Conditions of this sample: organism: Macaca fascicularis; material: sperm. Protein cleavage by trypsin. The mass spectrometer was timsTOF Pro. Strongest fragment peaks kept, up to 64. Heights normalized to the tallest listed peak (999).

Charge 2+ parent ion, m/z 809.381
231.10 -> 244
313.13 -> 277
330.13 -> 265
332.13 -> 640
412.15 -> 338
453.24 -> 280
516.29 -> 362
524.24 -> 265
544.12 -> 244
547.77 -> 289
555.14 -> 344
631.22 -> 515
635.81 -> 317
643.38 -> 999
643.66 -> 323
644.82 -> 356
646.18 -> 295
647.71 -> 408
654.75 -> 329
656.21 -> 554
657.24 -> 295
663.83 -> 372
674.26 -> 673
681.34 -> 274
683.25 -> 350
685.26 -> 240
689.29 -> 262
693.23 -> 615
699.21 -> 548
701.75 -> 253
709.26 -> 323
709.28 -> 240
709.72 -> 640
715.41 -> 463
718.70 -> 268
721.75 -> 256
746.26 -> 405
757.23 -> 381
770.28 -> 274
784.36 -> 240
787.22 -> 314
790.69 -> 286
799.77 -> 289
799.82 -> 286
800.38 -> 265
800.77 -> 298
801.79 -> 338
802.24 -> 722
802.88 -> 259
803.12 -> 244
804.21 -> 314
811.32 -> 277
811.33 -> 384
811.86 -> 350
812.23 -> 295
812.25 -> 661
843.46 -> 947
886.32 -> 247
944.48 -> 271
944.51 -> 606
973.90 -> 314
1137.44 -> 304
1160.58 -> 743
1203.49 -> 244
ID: EEAQSETEAQVLQR
P(correct): 90%
Mods: none; Share of listed intensity explained: 20%; Bonds covered: 5 of 13; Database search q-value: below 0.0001; Precursor neutral mass: 1616.747 Da
Peaks accounted for: a2 231.10, y5 643.38, y11++ 644.82, b6 674.26, precursor-H2O++ 800.38, y7 843.46, y8 944.51, y10 1160.58